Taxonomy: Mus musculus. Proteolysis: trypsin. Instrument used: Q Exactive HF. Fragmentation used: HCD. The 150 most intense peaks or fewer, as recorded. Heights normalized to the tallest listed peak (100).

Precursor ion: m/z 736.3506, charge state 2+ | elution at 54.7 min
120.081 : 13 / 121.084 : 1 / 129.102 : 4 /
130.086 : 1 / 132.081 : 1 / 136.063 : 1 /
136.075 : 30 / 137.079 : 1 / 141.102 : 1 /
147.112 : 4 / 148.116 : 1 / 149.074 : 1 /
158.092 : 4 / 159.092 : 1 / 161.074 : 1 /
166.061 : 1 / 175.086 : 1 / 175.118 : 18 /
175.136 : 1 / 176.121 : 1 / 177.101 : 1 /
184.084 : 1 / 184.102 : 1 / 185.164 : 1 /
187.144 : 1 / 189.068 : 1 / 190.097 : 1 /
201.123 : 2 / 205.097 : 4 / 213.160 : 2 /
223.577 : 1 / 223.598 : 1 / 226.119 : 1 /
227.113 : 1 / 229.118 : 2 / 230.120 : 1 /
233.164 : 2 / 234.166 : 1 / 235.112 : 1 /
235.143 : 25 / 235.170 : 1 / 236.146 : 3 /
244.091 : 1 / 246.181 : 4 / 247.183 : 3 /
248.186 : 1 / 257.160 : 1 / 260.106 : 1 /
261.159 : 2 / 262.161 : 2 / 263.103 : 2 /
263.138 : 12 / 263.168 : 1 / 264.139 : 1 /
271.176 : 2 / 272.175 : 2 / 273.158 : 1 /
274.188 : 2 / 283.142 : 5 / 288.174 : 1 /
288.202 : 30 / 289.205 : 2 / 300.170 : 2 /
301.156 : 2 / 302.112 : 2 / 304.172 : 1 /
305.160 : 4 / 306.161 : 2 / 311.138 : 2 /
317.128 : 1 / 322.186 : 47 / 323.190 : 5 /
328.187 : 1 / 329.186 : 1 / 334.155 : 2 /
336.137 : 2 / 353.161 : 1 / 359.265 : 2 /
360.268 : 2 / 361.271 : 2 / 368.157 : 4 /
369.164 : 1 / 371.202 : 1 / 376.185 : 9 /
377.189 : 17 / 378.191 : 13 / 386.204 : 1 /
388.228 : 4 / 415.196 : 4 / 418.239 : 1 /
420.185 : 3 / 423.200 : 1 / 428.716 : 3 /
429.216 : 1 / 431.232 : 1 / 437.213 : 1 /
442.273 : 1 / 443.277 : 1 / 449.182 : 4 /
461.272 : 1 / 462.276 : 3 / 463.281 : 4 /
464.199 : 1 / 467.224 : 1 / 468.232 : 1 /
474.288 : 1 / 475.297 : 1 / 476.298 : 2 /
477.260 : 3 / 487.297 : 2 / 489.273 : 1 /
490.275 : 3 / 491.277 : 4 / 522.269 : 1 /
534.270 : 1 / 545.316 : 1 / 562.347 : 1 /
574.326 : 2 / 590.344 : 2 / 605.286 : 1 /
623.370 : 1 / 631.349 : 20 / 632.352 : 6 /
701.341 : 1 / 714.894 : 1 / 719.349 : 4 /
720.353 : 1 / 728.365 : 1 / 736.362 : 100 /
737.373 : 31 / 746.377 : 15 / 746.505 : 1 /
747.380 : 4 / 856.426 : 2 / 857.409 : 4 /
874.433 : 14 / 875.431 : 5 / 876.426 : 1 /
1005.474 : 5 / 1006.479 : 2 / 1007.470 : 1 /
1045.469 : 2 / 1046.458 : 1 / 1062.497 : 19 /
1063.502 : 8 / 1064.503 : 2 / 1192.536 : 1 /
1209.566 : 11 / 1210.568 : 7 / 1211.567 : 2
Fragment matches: 120.081 (immonium F), 121.084 (immonium F iso1), 136.075 (immonium Y), 137.079 (immonium Y iso1), 158.092 (y1-NH3), 161.074 (internal GM-CO), 175.118 (y1), 176.121 (y1 iso1), 177.101 (internal FG-CO), 189.068 (internal GM), 205.097 (internal FG), 235.143 (a2), 236.146 (a2 iso1), 244.091 (internal QD), 257.160 (y2-NH3), 260.106 (internal MQ), 263.138 (b2), 264.139 (b2 iso1), 274.188 (y2), 283.142 (internal YF-CO), 311.138 (internal YF), 317.128 (internal GMQ), 336.137 (internal FGM), 368.157 (internal YFG), 369.164 (internal YFG iso1), 371.202 (y3-NH3), 388.228 (y3), 428.716 (y8-H2O^2+), 429.216 (y8-H2O^2+ iso1), 467.224 (b4), 468.232 (b4 iso1), 487.297 (y4), 574.326 (y5), 605.286 (y11^2+), 631.349 (y6), 632.352 (y6 iso1), 728.365 (y7-H2O), 746.377 (y7), 747.380 (y7 iso1), 856.426 (y8-H2O), 857.409 (y8-NH3), 874.433 (y8), 875.431 (y8 iso1), 1005.474 (y9), 1006.479 (y9 iso1), 1045.469 (y10-NH3), 1062.497 (y10), 1063.502 (y10 iso1), 1064.503 (y10 iso2), 1192.536 (y11-NH3), 1209.566 (y11), 1210.568 (y11 iso1), 1211.567 (y11 iso2)
Peptide matches:
#1 VYFGMQDGSVNVR [99%]
Calculated monoisotopic mass: 1470.6925 Da
Share of listed intensity explained: 42%
Bonds covered: 11 of 12
From protein: Ribose-5-phosphate isomerase (Rpia, P47968)
Residues: 287-299
Taxon: Mus musculus
Measured neutral mass: 1470.687 Da